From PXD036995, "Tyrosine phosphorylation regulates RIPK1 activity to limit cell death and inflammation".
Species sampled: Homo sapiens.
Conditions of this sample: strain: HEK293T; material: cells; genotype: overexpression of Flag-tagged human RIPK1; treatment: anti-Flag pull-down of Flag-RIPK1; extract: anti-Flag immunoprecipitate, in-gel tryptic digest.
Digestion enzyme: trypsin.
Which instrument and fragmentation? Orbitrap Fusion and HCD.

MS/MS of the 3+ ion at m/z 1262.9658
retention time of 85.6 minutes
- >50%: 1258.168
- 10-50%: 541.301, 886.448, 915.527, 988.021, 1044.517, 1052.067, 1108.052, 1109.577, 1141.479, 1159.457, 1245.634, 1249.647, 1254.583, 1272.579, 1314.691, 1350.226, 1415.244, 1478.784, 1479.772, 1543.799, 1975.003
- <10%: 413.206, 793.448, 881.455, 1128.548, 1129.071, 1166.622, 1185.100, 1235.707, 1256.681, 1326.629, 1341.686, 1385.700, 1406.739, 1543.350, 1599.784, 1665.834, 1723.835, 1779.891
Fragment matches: 915.527 y7 | 1256.681 y11 | 1975.003 y17 | 988.021 y17^2+ | 1052.067 y18^2+ | 1109.577 y19^2+ | 1258.168 y22^2+ | 1314.691 y23^2+ | 1350.226 y24^2+ | 1478.784 y26^2+ | 1159.457 b10 | 1272.579 b11 | 1249.647 y22-NH3^2+ | 1341.686 y24-NH3^2+ | 1141.479 b10-H2O | 1254.583 b11-H2O | 413.206 int. PSLD | 541.301 int. PSLDK
Plausible peptides:
  TLENDEEQEALPSLDKPGWYSQGNAVHLYELLK	90%
PTMs: none
Calculated mass: 3785.8424 Da
Explained intensity: 58%
Backbone bonds with an ion: 9 of 32
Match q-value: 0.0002
From protein: 5'-nucleotidase domain-containing protein 1 (NT5DC1, Q5TFE4)
Residues: 266-298
Taxon: Homo sapiens
Neutral mass: 3785.876 Da
Residues the ladder does not order: T1-E7, Q8-E9, P12-L14, P17-Q22, G23-V26, H27-K33